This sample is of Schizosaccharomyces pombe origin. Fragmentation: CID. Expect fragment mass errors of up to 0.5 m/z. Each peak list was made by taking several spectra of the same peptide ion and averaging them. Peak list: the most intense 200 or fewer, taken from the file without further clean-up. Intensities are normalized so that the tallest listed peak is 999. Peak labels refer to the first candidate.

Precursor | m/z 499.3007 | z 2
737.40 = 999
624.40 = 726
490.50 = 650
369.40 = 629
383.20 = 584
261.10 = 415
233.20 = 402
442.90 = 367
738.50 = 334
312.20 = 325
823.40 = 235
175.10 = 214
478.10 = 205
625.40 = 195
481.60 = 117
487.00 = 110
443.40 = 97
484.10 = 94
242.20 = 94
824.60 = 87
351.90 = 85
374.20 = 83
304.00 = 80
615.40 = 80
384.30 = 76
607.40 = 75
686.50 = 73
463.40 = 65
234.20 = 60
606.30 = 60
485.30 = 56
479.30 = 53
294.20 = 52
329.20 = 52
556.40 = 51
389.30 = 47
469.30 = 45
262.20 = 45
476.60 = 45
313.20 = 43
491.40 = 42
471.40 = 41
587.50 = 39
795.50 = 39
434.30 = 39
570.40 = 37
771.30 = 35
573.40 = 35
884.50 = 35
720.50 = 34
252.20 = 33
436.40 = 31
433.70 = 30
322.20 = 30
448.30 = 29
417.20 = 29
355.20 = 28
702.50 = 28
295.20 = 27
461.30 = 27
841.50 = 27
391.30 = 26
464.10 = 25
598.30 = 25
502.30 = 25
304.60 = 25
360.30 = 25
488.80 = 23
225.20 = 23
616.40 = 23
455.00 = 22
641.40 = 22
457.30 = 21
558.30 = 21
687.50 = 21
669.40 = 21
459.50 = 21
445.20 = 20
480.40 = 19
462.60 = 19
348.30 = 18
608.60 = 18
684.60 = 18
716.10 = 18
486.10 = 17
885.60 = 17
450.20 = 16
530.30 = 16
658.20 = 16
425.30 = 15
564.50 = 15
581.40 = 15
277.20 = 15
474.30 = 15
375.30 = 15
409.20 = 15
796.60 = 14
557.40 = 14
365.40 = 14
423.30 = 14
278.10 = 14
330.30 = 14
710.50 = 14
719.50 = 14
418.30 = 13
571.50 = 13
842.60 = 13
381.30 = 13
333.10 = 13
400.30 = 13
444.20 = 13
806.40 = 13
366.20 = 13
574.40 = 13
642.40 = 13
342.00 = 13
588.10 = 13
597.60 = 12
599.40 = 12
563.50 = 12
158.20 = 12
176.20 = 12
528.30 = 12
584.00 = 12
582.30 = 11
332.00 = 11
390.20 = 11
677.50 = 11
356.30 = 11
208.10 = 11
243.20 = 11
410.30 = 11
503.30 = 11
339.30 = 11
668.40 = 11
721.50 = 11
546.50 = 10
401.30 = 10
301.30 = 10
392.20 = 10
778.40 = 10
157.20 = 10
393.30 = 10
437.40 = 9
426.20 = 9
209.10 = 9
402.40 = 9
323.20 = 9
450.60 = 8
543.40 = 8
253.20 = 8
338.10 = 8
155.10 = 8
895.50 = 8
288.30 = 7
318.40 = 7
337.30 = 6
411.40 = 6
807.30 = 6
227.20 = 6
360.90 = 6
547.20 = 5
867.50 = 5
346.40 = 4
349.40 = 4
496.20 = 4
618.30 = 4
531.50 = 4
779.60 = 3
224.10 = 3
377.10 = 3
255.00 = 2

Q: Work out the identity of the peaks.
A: [(175.10, "y(1)"), (312.20, "y(2)"), (383.20, "y(3)"), (624.40, "y(5)"), (737.40, "y(6)"), (369.40, "y(6)^2"), (884.50, "y(7)"), (442.90, "y(7)^2"), (261.10, "b(2)"), (374.20, "b(3)"), (502.30, "b(4)"), (615.40, "b(5)"), (686.50, "b(6)"), (823.40, "b(7)"), (294.20, "y(2)-H2O"), (598.30, "b(5)-NH3"), (669.40, "b(6)-NH3"), (233.20, "a(2)"), (795.50, "a(7)"), (490.50, "p-H2O^2"), (375.30, "b(3)+i"), (384.30, "y(3)+i"), (503.30, "b(4)+i"), (599.40, "b(5)-NH3+i"), (616.40, "b(5)+i"), (625.40, "y(5)+i"), (687.50, "b(6)+i"), (738.50, "y(6)+i"), (824.60, "b(7)+i"), (885.60, "y(7)+i")]

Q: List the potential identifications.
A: {"LFLQLAHR": 0.99}

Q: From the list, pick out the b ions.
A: b2, b3, b4, b5, b6 and b7.

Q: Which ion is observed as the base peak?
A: The peak at m/z 737.40 is assigned to y(6), which represents the last 6 residues (LQLAHR), charge 1+.

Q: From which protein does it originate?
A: Large ribosomal subunit protein eL38B (rpl3802, Q09900), residues 10 to 17.

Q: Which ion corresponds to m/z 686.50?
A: m/z 686.50 corresponds to b(6), i.e. the first 6 residues (LFLQLA), charge 1+.